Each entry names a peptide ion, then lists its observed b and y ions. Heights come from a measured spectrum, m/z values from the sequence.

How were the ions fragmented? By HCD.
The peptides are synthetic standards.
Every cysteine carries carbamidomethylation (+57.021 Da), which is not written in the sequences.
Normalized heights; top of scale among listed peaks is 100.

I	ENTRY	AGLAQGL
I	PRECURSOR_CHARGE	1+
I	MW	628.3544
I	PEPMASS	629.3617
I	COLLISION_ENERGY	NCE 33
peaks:
132.102|16 [y1]
189.123|5 [y2]
242.150|100 [b3]
313.187|65 [b4]
317.182|33 [y3]
388.219|10 [y4]
441.246|15 [b5]
498.267|6 [b6]

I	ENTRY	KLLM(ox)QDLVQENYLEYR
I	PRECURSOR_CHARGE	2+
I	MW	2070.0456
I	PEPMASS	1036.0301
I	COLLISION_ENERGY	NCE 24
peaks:
175.119|38 [y1]
338.182|100 [y2]
467.225|26 [y3]
630.364|20 [b5]
745.391|65 [b6]
857.415|27 [y6]
915.441|26 [y14^2]
957.544|27 [b8]
971.983|41 [y15^2]
986.458|60 [y7]
1114.516|92 [y8]
1213.585|71 [y9]
1326.669|60 [y10]
1441.696|49 [y11]
1569.754|29 [y12]
1604.835|22 [b13]
1733.878|30 [b14]

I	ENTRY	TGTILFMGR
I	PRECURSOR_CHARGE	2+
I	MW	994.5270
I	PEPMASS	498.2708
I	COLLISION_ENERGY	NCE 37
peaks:
159.076|20 [b2]
175.119|27 [y1]
232.140|7 [y2]
260.124|20 [b3]
363.181|17 [y3]
373.208|1 [b4]
510.249|65 [y4]
623.333|100 [y5]
736.417|31 [y6]
837.465|10 [y7]
894.487|7 [y8]

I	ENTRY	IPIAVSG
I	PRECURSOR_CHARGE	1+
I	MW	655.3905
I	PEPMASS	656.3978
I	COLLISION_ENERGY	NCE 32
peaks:
163.071|9 [y2]
211.144|80 [b2]
262.140|6 [y3]
324.228|30 [b3]
333.177|4 [y4]
395.265|100 [b4]
446.261|1 [y5]
494.334|36 [b5]
543.314|29 [y6]
581.366|9 [b6]

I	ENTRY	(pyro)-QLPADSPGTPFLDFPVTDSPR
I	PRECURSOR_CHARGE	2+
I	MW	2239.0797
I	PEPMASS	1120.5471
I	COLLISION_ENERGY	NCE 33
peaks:
175.119|7 [y1]
272.172|19 [y2]
322.176|19 [b3]
359.204|60 [y3]
393.213|9 [b4]
474.231|13 [y4]
508.240|11 [b5]
575.278|27 [y5]
595.272|37 [b6]
674.347|5 [y6]
695.854|12 [y12^2]
746.378|3 [y13^2]
749.346|1 [b8]
771.400|76 [y7]
823.415|17 [y15^2]
850.394|2 [b9]
866.931|1 [y16^2]
918.468|70 [y8]
1008.489|2 [y19^2]
1033.495|32 [y9]
1094.515|2 [b11]
1146.579|19 [y10]
1293.647|7 [y11]
1390.700|100 [y12]
1491.748|5 [y13]
1548.769|6 [y14]
1645.822|22 [y15]
1732.854|2 [y16]

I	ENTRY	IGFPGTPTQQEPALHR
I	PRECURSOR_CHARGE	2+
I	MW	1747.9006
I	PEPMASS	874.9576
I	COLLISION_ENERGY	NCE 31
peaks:
171.113|4 [b2]
175.119|11 [y1]
312.178|10 [y2]
318.181|4 [b3]
415.234|2 [b4]
425.262|4 [y3]
472.255|2 [b5]
489.759|1 [y8^2]
496.299|2 [y4]
540.283|2 [y9^2]
573.303|6 [b6]
588.810|31 [y10^2]
593.352|35 [y5]
639.333|7 [y11^2]
667.844|3 [y12^2]
716.371|100 [y13^2]
722.394|11 [y6]
789.905|15 [y14^2]
818.416|2 [y15^2]
850.453|13 [y7]
978.512|7 [y8]
1079.559|6 [y9]
1176.612|73 [y10]
1277.660|4 [y11]
1334.681|9 [y12]
1431.734|12 [y13]

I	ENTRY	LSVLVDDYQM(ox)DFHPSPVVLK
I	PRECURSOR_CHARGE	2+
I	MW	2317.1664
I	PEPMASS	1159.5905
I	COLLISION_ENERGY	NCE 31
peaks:
147.113|14 [y1]
201.123|15 [b2]
260.197|22 [y2]
300.192|79 [b3]
359.265|21 [y3]
413.276|45 [b4]
512.344|12 [b5]
555.386|34 [y5]
642.419|10 [y6]
707.363|4 [y12^2]
739.471|100 [y7]
742.398|11 [b7]
788.895|8 [y13^2]
846.409|7 [y14^2]
876.530|22 [y8]
903.922|9 [y15^2]
953.456|12 [y16^2]
1009.998|14 [y17^2]
1023.599|28 [y9]
1059.532|5 [y18^2]
1103.048|3 [y19^2]
1138.625|18 [y10]
1285.661|12 [y11]
1295.582|5 [b11]
1413.719|6 [y12]
1576.783|14 [y13]
1579.710|17 [b13]
1691.810|11 [y14]
1806.837|25 [y15]
1905.905|7 [y16]

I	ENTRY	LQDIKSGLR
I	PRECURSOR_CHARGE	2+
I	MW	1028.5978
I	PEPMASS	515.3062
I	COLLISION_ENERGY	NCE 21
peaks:
242.150|56 [b2]
343.198|9 [b6^2]
345.224|10 [y3]
394.735|2 [y7^2]
458.764|10 [y8^2]
685.388|2 [b6]
788.462|100 [y7]
916.521|1 [y8]

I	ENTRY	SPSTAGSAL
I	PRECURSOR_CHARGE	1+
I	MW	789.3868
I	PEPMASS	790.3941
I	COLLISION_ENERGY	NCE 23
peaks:
185.092|5 [b2]
272.124|2 [b3]
347.193|1 [y4]
373.172|12 [b4]
418.230|12 [y5]
444.209|49 [b5]
501.230|29 [b6]
519.277|19 [y6]
588.262|49 [b7]
606.309|10 [y7]
659.299|100 [b8]
703.362|7 [y8]

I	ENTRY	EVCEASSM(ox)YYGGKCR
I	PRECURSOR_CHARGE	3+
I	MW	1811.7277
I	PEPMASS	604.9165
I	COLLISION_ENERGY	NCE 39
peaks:
175.119|20 [y1]
229.118|5 [b2]
289.147|5 [y5^2]
335.150|14 [y2]
370.679|9 [y6^2]
389.149|3 [b3]
452.211|6 [y7^2]
463.245|5 [y3]
520.266|17 [y4]
525.728|8 [y8^2]
569.244|7 [y9^2]
577.287|100 [y5]
612.760|7 [y10^2]
648.279|4 [y11^2]
712.800|1 [y12^2]
740.351|83 [y6]
903.414|61 [y7]
1050.450|4 [y8]
1137.482|4 [y9]
1224.514|3 [y10]
1295.551|2 [y11]

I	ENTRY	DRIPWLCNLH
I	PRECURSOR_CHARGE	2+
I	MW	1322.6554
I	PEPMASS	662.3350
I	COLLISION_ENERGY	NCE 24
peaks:
156.077|100 [y1]
269.161|9 [y2]
272.135|7 [b2]
383.204|8 [y3]
385.219|14 [b3]
471.237|3 [b7^2]
482.272|3 [b4]
528.258|6 [b8^2]
543.234|13 [y4]
584.800|13 [b9^2]
604.821|39 [y9^2]
656.318|12 [y5]
668.352|10 [b5]
781.436|16 [b6]
939.451|19 [y7]
941.466|8 [b7]
1055.509|15 [b8]
1168.593|53 [b9]

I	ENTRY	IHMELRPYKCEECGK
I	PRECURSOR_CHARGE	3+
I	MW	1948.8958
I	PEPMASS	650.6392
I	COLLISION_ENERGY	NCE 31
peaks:
147.113|8 [y1]
204.134|8 [y2]
251.150|45 [b2]
364.165|10 [y3]
382.191|6 [b3]
493.208|3 [y4]
511.233|2 [b4]
585.750|2 [y9^2]
622.250|2 [y5]
663.800|3 [y10^2]
720.342|15 [y11^2]
782.281|3 [y6]
784.863|21 [y12^2]
850.384|100 [y13^2]
910.376|3 [y7]
918.913|8 [y14^2]
1170.492|5 [y9]

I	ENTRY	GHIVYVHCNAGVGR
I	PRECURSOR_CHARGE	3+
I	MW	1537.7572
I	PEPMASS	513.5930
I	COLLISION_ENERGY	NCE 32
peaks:
175.119|4 [y1]
195.088|100 [b2]
232.140|5 [y2]
308.172|28 [b3]
331.209|4 [y3]
367.174|2 [y7^2]
388.230|13 [y4]
403.719|5 [b7^2]
407.240|8 [b4]
435.704|57 [y8^2]
459.267|14 [y5]
483.734|2 [b8^2]
485.238|17 [y9^2]
540.756|2 [b9^2]
566.769|28 [y10^2]
570.303|11 [b5]
573.310|25 [y6]
576.274|1 [b10^2]
604.785|2 [b11^2]
616.304|40 [y11^2]
669.372|14 [b6]
672.846|33 [y12^2]
733.341|54 [y7]
806.431|1 [b7]
870.400|33 [y8]
969.468|10 [y9]
1132.532|9 [y10]

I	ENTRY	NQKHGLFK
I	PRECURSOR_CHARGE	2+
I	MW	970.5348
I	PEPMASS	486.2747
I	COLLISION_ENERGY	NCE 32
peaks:
147.113|46 [y1]
243.109|25 [b2]
294.181|30 [y2]
301.176|4 [y5^2]
365.224|6 [y6^2]
371.204|2 [b3]
407.265|5 [y3]
413.222|4 [b7^2]
429.253|11 [y7^2]
464.287|32 [y4]
565.284|4 [b5]
601.346|60 [y5]
678.368|16 [b6]
729.441|100 [y6]
825.437|13 [b7]
857.499|4 [y7]